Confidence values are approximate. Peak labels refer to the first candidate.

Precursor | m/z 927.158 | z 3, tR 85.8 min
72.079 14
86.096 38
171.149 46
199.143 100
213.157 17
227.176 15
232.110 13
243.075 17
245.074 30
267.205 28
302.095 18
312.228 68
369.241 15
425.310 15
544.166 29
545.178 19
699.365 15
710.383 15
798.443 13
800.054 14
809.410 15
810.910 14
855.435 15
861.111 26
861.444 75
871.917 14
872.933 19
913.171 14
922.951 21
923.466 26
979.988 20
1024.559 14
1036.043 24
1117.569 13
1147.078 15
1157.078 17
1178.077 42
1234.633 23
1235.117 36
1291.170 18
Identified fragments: no assignments
Proposed sequence: unidentified
Observed mass: 2778.452 Da

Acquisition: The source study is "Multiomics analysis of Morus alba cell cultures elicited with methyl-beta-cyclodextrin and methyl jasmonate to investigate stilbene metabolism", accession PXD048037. Organism: Morus alba. Sample conditions: material: suspension culture cells; extract: total protein, phenol extraction, tryptic digest. Proteins were proteolysed with trypsin. Spectra from 6550 iFunnel Q-TOF LC/MS, fragmentation method CID.